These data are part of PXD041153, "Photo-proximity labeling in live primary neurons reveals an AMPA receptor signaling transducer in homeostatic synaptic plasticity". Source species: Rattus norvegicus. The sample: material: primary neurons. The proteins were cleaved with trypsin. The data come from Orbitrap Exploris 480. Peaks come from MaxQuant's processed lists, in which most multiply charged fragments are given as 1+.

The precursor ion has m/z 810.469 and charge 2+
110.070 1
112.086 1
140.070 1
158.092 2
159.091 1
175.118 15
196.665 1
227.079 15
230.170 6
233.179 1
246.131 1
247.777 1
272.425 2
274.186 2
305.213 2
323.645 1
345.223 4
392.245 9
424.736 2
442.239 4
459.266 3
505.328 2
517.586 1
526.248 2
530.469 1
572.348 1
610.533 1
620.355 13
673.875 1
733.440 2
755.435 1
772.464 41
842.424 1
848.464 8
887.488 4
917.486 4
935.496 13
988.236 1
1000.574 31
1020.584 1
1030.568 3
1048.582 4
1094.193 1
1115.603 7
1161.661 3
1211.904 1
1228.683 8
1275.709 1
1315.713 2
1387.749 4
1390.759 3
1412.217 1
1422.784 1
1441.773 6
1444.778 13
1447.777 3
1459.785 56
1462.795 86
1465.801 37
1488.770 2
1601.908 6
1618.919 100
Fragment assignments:
112.086 → Imm-R-NH3
158.092 → y1-NH3+
175.118 → y1+
274.186 → y2+
305.213 → whole tag
345.223 → y3+
392.245 → b1+
442.239 → y4-NH3+
459.266 → y4+
505.328 → b2+
572.348 → y5+
620.355 → b3+
733.440 → b4+
755.435 → y7-NH3+
772.464 → y7+
848.464 → b5+
887.488 → y8+
917.486 → b6-H2O+
935.496 → b6+
1000.574 → y9+
1020.584 → a7+
1030.568 → b7-H2O+
1048.582 → b7+
1115.603 → y10+
1161.661 → b8+
1228.683 → y11+
1275.709 → b9+
Possible peptides:
  [TMTpro]-SLDLDSIINAVR (confident, 99%)
Elemental formula: C64[13C]7H123N17[15N]2O23; Matched intensity: 34%; Backbone bonds with an ion: 11 of 11; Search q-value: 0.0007; Taxon: Rattus norvegicus; Order taken from the database: none